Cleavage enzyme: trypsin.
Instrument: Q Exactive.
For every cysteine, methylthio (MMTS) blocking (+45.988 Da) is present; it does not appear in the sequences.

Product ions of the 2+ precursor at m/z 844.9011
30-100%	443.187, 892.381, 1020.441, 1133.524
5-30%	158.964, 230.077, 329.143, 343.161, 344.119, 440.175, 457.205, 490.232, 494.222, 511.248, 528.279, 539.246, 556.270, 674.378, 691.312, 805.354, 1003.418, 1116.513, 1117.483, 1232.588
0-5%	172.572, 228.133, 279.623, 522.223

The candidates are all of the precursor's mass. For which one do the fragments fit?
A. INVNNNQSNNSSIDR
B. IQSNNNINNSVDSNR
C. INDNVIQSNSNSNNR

Choose C, INDNVIQSNSNSNNR.

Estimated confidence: 0.99
Ions assigned: {"490.232": "y4", "691.312": "y6", "805.354": "y7", "892.381": "y8", "1020.441": "y9", "1133.524": "y10", "1232.588": "y11", "228.133": "b2", "343.161": "b3", "457.205": "b4", "556.270": "b5", "1003.418": "y9-NH3", "1116.513": "y10-NH3", "440.175": "b4-NH3", "539.246": "b5-NH3", "528.279": "a5", "230.077": "int. ND", "329.143": "int. DNV", "344.119": "int. NDN", "443.187": "int. NDNV"}